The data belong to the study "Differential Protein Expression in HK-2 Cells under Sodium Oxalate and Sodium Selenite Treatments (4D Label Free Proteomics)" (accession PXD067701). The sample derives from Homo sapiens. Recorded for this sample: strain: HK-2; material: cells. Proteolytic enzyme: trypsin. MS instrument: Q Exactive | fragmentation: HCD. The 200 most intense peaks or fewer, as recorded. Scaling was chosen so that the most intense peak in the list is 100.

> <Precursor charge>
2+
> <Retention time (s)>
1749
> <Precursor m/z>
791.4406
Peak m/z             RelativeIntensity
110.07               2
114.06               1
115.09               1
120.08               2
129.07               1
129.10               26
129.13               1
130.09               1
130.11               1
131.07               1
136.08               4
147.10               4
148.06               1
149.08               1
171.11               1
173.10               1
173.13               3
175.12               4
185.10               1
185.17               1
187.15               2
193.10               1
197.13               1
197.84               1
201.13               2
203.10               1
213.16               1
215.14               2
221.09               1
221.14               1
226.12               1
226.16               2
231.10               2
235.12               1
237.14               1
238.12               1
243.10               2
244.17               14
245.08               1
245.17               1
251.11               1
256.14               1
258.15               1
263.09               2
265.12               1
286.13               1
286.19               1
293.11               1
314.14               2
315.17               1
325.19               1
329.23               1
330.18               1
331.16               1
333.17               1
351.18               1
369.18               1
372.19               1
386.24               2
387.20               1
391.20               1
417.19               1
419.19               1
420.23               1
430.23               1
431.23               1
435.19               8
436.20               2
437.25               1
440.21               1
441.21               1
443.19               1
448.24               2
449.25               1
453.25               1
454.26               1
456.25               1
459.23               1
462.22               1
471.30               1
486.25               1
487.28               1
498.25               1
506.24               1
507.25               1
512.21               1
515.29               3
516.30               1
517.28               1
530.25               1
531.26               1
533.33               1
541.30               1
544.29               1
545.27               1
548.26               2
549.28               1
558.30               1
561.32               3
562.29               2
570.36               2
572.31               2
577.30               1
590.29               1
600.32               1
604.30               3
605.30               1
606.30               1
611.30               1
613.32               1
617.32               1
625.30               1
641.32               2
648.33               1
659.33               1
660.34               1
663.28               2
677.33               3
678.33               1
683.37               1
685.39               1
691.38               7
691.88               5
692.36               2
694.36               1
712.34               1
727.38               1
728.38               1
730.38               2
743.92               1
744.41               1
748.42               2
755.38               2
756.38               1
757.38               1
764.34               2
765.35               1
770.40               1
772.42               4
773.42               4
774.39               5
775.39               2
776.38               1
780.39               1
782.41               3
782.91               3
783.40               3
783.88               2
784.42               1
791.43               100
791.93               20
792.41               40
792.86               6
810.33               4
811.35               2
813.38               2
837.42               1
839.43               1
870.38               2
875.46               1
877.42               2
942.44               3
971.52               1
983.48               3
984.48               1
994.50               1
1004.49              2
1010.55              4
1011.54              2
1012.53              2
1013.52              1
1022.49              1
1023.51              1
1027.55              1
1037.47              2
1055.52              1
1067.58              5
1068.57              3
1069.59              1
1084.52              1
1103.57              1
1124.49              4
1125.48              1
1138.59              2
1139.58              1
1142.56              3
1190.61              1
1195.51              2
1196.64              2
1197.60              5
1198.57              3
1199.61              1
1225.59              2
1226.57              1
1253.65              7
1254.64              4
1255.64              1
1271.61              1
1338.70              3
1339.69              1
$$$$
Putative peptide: SLKGEGPEVDVNLPK - near certain, 99%
Modified residues: none; Formula: C69H116N18O24; Backbone bonds with an ion: 10 of 14; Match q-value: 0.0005; Source protein: Neuroblast differentiation-associated protein AHNAK (AHNAK, Q09666); Location: 1138-1152; Observed mass: 1580.867 Da; Residues the ladder does not order: S1-L2, P7-V9, P14-K15
Peak labels: 791.43 -> precursor²⁺; 129.10 -> y1-H2O; 791.93 -> precursor²⁺ 13C; 244.17 -> y2; 1253.65 -> y12; 691.38 -> y13²⁺; 1067.58 -> y10; 691.88 -> y13²⁺ 13C; 1010.55 -> y9; 515.29 -> b5; 173.13 -> a2; 604.30 -> b12-H2O²⁺; 1338.70 -> b13; 1196.64 -> y11; 386.24 -> b4; 226.16 -> y2-H2O; 570.36 -> y5; 1011.54 -> y9 13C; 572.31 -> b6; 1225.59 -> b12; 201.13 -> b2; 1339.69 -> b13 13C; 130.09 -> y1-NH3; 471.30 -> y4; 994.50 -> b10-H2O; 130.11 -> y1-H2O 13C; 685.39 -> y6; 245.17 -> y2 13C; 516.30 -> b5 13C; 329.23 -> b3; 780.39 -> b8-H2O; 613.32 -> b12²⁺; 498.25 -> b5-NH3; 372.19 -> int KGEG